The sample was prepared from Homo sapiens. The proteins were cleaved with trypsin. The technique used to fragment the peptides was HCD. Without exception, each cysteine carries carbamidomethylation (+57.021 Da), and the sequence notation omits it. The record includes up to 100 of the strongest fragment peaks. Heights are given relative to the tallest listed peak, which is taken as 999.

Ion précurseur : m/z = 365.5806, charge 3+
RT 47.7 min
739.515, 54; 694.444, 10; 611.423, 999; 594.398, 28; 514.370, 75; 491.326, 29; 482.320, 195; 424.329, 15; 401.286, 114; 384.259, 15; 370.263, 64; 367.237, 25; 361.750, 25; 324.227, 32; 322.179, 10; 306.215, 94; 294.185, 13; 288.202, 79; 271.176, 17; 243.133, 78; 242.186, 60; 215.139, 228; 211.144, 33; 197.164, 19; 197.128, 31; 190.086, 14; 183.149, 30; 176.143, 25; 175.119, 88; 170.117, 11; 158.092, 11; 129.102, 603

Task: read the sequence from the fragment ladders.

Charge 3+ and m/z 365.5806 put the neutral mass of the precursor at 1093.720 Da.

y ions in order from the C-terminus, measured from water plus a proton (19.018):
y1 175.119: +156.101 = R
y2 288.202: +113.083 = L/I
y3 401.286: +113.084 = L/I
y4 514.370: +113.084 = L/I
y5 611.423: +97.053 = P
y6 739.515: +128.092 = K
Last y ion to MH+: 355.21 = a gap of unknown composition

The b series is read from the N-terminus and starts from a proton (1.007):
b2 243.133: +242.126 = a gap that may be E + L/I, or K + N (this step gives no order)
b? 694.444: +451.311 = a gap of unknown composition
From the last b ion to the whole peptide (MH+, less water): 382.27 = a gap of unknown composition

From b 243.133, y 739.515 and the neutral mass: 113.09 = L/I

These steps get as far as {242.126}LKPLLLR, leaving the gaps open. L is written for L/I.

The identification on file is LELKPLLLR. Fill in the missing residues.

LE accounts for the 242.126 gap (calc. 242.127).
The whole peptide comes to 1093.722 Da, against 1093.720 measured.

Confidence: 0.99
Peak identities: 158.092 y1-17; 175.119 y1; 183.149 internal PL-28; 211.144 internal PL; 215.139 a2; 242.186 internal LK; 243.133 b2; 271.176 y2-17; 288.202 y2; 306.215 y5^2; 324.227 internal PLL; 361.750 y6-17^2; 370.263 y6^2; 384.259 y3-17; 401.286 y3; 482.320 y8-18^2; 491.326 y8^2; 514.370 y4; 594.398 y5-17; 611.423 y5; 694.444 b6; 739.515 y6